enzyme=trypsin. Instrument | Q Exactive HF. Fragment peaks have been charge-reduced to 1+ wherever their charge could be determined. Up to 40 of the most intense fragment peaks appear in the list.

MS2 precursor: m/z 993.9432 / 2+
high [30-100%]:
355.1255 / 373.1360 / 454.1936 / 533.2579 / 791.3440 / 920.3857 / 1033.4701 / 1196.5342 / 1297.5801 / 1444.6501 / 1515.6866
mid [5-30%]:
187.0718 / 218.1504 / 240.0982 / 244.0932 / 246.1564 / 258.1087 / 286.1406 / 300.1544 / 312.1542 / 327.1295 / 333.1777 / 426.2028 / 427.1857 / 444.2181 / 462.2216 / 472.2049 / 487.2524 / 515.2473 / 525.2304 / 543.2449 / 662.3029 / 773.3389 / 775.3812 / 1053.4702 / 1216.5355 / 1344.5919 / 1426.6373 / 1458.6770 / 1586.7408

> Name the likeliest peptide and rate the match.
EGADVAFTYLEEEAEDAK, probability 99%

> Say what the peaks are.
218.15: y2, 333.18: y3, 462.22: y4, 533.26: y5, 662.30: y6, 920.39: y8, 1033.47: y9, 1297.58: y11, 1444.65: y12, 1515.69: y13, 187.07: b2, 258.11: b3, 373.14: b4, 472.20: b5, 543.24: b6, 515.25: y5-H2O, 1426.64: y12-H2O, 240.10: b3-H2O, 355.13: b4-H2O, 454.19: b5-H2O, 525.23: b6-H2O, 244.09: int GAD, 286.14: int ADV